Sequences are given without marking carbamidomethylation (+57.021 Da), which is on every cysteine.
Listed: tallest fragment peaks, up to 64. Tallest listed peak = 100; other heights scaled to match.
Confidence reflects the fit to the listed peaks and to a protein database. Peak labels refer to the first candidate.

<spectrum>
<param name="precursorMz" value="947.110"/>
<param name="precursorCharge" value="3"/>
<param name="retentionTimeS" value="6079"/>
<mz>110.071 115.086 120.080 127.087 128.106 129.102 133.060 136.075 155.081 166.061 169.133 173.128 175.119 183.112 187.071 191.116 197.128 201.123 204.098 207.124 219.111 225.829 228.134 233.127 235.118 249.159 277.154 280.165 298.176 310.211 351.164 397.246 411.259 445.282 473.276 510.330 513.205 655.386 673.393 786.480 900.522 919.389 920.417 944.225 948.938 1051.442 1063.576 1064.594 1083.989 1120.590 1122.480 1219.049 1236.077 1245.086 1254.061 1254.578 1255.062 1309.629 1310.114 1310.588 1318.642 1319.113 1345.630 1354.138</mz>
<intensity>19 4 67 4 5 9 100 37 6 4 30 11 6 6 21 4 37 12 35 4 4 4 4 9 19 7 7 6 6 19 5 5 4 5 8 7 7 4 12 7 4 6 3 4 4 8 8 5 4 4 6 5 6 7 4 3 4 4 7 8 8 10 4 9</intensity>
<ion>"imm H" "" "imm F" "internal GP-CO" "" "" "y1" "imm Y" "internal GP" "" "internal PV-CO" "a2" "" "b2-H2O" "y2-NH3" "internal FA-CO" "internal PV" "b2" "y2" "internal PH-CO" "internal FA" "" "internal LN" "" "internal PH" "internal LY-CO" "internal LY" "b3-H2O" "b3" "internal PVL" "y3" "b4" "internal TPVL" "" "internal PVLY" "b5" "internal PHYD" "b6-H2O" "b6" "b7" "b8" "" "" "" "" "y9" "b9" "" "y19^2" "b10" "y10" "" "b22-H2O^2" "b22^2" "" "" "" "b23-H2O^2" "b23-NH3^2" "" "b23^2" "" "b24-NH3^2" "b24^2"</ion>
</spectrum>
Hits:
#1 VTPVLYLNYGPYSSYAPHYDSTFAN, 99%
Modifications: none | Chemical formula: C134H183N29O40 | Theoretical neutral mass: 2838.3177 Da | Cleavages seen: 14 of 24 | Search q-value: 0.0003 | Observed mass: 2838.308 Da | Order not fixed by the main ion series: V1-T2, P11-Y15, P17-T22

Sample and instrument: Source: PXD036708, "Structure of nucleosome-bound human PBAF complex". Organism: Homo sapiens. Structural study of the recombinant 13-subunit human PBAF chromatin remodeling complex bound to an in vitro acetylated nucleosome in the ADP-BeF3 state. Cross-linking mass spectrometry of the PBAF-nucleosome complex supported cryo-EM model building; the three runs are repeat injections of one cross-linked sample. The sample: strain: Expi293F; material: purified recombinant PBAF complex bound to acetylated nucleosome; treatment: DSS cross-linking with ADP-BeF3. The peptides come from proteins digested with trypsin. Instrument: Q Exactive, HCD.